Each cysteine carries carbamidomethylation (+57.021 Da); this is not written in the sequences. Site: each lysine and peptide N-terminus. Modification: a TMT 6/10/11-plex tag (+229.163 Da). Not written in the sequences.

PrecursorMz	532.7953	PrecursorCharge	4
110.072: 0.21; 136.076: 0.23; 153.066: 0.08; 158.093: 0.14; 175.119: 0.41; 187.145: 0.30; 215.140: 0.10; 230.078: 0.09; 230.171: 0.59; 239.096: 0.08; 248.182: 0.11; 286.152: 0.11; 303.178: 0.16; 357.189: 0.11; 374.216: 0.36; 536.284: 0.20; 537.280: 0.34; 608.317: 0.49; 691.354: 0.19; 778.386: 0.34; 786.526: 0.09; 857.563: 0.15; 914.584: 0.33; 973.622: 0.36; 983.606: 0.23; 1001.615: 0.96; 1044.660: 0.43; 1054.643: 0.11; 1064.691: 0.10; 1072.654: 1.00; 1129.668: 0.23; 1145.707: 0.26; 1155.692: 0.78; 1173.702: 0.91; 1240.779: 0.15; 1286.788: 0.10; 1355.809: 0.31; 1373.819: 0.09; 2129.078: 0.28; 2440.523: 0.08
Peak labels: y1 +R (175.119) | y3 +GA (303.178) | y4 +A (374.216) | y5 +Y (537.280) | y6 +A (608.317) | b4 (786.526) | b5 +A (857.563) | b6 +G (914.584) | b7 +S (1001.615) | b8 +A (1072.654) | b9 +T (1173.702) | b10 +L (1286.788) | b11 +S (1373.819) | y1-17 (158.093) | y3-17 (286.152) | y4-17 (357.189) | y7-64 (691.354) | y8-64 (778.386) | b7-18 (983.606) | b8-18 (1054.643) | b9-18 (1155.692) | b11-18 (1355.809) | a7 (973.622) | a8 (1044.660) | a9 (1145.707) | int(TL-28) (187.145) | int(TL) (215.140) | imm(Y) (136.076) | whole tag (230.171)
Likeliest peptide: AKAGAGSATLSM(ox)AYAGAR
Posterior probability: 0.99
Mods: oxidation on M12
Elemental formula: C85[13C]8H156N24[15N]2O28S
Precursor error: +0.4 ppm
Share of listed intensity explained: 86%
Cleavages seen: 13 of 17
Protein match: Malate dehydrogenase, mitochondrial (MDH2, P40926)
Position in protein: 240-257
Neutral mass: 2127.152 Da
Residues the ladder does not order: A1-G4, G16-A17

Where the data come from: The sample analysed here came from Homo sapiens. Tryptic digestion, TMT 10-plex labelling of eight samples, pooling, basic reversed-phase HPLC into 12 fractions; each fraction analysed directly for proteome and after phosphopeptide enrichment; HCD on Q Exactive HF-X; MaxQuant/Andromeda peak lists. Sample conditions: strain: iPSC line with NKX2-1 GFP and SFTPC tdTomato reporters; material: iPSC-derived alveolar epithelial type 2 cells; genotype: doxycycline-inducible KRAS G12D in AAVS1; extract: whole proteome; tmt mix: doxycycline vs vehicle. The digest was prepared with trypsin. For these measurements the instrument was Q Exactive HF-X. These are deconvoluted peaks, so an ion of higher charge, the precursor included, can appear at its 1+ m/z.